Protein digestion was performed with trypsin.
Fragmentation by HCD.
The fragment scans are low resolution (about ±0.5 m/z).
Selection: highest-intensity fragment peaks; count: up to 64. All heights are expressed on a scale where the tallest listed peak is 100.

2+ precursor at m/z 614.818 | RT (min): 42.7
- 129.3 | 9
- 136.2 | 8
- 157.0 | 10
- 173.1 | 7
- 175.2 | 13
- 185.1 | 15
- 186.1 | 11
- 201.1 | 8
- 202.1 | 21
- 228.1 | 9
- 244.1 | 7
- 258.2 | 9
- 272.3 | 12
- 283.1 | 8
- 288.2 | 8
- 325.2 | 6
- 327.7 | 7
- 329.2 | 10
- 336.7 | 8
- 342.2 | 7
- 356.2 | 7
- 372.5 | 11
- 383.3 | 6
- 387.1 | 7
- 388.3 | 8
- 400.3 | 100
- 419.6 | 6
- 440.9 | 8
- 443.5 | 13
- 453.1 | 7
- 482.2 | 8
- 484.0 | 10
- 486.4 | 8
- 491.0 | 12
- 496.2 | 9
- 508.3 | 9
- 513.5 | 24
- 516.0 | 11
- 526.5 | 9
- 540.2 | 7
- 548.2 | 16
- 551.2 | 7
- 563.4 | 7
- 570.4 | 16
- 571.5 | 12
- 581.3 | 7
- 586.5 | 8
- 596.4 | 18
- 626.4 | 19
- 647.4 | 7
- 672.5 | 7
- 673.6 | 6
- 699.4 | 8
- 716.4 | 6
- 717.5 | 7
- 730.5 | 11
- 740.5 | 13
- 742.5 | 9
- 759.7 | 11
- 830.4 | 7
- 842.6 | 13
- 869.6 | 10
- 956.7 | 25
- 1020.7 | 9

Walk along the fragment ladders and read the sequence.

The precursor appears at m/z 614.818 with charge 2+; its neutral mass is 1227.621 Da.

Starting from water plus a proton (19.018), the y series reads from the C-terminus:
y1 175.2: +156.2 = R
y3 400.3: +225.1 = a gap that may be K/Q + P (this step gives no order)
y4 513.5: +113.2 = L/I
y5 626.4: +112.9 = L/I
y6 740.5: +114.1 = N
y7 869.6: +129.1 = E
y8 956.7: +87.1 = S
Delta (MH+ - last y): 271.9 = a gap, left open

b ladder as read from the N-terminus, with a proton (1.007) as the base:
b2 202.1: +201.1 = a gap that may be N + S (this step gives no order)
b? 716.4: +514.3 = a gap, left open

Across the two ladders, b 202.1 to the complement of y 956.7: 70.8 = A

What the steps support is (201.1 Da)ASENLL(225.1 Da)R; they leave the rest open. L is written for L/I.

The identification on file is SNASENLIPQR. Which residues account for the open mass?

SN weighs 201.075, for the gap of 201.1.
PQ weighs 225.111, for the gap of 225.1.
Whole peptide: calculated 1227.621 Da, measured 1227.621.

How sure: 0.99
Peaks accounted for: 175.2: y1, 400.3: y3, 513.5: y4, 626.4: y5, 740.5: y6, 869.6: y7, 956.7: y8, 202.1: b2, 716.4: b7, 383.3: y3-NH3, 185.1: b2-NH3, 342.2: b4-H2O, 699.4: b7-NH3